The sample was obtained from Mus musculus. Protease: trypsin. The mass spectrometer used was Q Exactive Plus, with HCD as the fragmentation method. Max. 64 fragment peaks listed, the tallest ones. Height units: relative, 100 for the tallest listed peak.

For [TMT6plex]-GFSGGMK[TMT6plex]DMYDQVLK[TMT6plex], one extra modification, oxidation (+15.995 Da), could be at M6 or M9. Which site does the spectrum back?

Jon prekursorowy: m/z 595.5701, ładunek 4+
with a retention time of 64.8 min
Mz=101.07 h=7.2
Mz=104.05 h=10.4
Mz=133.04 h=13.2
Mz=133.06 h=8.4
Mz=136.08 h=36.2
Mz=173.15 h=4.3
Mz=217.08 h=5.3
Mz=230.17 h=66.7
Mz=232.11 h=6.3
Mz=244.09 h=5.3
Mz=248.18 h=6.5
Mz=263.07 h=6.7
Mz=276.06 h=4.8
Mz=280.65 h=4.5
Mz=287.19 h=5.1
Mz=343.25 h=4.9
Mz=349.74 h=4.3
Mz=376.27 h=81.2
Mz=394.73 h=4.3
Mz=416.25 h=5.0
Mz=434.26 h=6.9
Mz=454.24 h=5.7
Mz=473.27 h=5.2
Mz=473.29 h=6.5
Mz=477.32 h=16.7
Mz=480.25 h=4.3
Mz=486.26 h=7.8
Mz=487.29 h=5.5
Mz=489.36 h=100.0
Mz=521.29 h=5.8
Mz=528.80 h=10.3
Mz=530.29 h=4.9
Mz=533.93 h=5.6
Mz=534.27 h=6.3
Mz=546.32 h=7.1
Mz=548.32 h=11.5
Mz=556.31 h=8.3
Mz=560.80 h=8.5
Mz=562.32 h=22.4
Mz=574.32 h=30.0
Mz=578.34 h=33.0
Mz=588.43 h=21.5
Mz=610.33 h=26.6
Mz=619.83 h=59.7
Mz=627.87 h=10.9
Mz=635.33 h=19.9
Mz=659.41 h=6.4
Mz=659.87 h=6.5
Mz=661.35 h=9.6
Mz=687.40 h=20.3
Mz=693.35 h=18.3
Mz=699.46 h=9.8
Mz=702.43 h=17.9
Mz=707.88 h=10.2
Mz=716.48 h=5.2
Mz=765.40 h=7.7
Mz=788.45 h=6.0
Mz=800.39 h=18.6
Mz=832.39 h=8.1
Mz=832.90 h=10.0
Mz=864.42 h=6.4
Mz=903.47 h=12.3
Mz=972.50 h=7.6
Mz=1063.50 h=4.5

Agreement with b7^2 at 562.32 and b8^2 at 619.83 is found for M9 but not for M6. The site of modification is M9; the peptide is [TMT6plex]-GFSGGMK[TMT6plex]DM[Oxidation]YDQVLK[TMT6plex].

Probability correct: 99%
Annotated peaks: y1 at 376.27; y2 at 489.36; y3 at 588.43; y4 at 716.48; b1 at 287.19; b2 at 434.26; b3 at 521.29; b5 at 635.33; b7^2 at 562.32; b8^2 at 619.83; b9^2 at 693.35; b11^2 at 832.39; y4-17 at 699.46; b2-18 at 416.25; int. DQ at 244.09; int. DM[Oxidation] at 263.07; int. K[TMT6plex]D at 473.29; int. GMK[TMT6plex] at 546.32; int. GMK[TMT6plex]D at 661.35; imm(Q) at 101.07; imm(M) at 104.05; imm(Y) at 136.08; tag ion at 230.17; b11^2 13C at 832.90